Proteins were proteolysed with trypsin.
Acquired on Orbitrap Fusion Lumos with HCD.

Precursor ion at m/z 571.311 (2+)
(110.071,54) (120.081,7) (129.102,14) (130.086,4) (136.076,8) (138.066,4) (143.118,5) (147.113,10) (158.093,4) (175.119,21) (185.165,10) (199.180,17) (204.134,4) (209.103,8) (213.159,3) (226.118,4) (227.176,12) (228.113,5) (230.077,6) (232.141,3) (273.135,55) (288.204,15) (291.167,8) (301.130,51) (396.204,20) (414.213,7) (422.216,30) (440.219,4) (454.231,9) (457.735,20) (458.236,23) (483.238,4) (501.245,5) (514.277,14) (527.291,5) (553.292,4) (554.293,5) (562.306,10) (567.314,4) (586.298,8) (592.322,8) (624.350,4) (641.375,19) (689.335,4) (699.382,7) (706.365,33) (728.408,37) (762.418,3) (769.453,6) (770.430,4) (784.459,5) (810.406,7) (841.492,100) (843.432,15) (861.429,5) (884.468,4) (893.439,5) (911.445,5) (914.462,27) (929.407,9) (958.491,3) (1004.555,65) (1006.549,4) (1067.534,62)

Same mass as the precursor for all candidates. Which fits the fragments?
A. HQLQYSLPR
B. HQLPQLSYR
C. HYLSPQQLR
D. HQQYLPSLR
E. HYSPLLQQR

Pick C, HYLSPQQLR.

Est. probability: 99%
Explained peaks: 175.12 y1; 288.20 y2; 641.38 y5; 728.41 y6; 841.49 y7; 1004.56 y8; 301.13 b2; 414.21 b3; 501.25 b4; 158.09 y1-NH3; 527.29 y4-NH3; 624.35 y5-NH3; 396.20 b3-H2O; 483.24 b4-H2O; 273.14 a2; 562.31 prec-H2O++; 226.12 internal-PQ; 110.07 Imm-H; 136.08 Imm-Y